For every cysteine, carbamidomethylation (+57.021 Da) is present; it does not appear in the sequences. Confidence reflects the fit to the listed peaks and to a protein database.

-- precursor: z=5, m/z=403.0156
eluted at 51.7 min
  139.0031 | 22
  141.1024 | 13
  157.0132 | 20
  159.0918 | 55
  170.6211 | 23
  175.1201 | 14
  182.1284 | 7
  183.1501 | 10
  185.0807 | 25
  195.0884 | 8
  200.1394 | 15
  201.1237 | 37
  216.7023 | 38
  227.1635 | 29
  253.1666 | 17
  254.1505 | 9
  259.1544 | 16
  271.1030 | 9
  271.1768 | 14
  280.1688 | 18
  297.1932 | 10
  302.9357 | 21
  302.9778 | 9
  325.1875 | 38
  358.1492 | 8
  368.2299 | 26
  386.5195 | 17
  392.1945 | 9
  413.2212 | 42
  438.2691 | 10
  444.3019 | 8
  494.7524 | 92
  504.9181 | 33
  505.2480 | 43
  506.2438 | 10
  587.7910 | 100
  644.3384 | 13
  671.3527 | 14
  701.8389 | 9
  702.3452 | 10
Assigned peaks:
* 175.12 = y_1
* 444.30 = y_3
* 280.17 = y_4++
* 413.22 = y_6++
* 494.75 = y_7++
* 587.79 = y_8++
* 392.19 = y_8+++
* 644.34 = y_9++
* 701.84 = y_10++
* 200.14 = b_2
* 271.18 = b_3
* 368.23 = b_4
* 671.35 = y_5-NH3
* 182.13 = b_2-H2O
* 253.17 = b_3-H2O
* 254.15 = b_3-NH3
* 297.19 = int KAP
* 159.09 = imm. W
* 702.35 = y_10++ iso1
Matches: {"AKAPIQDIWYHEDRIR": 0.99}
PTMs: none
Cleavages seen: 11 of 15
From protein: Small ribosomal subunit protein mS23 (MRPS23, Q9Y3D9)
Position in protein: 56-71

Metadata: The sample was obtained from Homo sapiens. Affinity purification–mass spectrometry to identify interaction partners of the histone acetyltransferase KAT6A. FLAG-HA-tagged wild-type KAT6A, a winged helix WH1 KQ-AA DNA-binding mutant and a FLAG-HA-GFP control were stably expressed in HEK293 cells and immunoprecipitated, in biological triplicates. The sample: strain: HEK293; material: cells; extract: FLAG immunoprecipitation. The peptides result from digestion with trypsin. For these measurements the instrument was Q Exactive HF and fragmentation was done by HCD.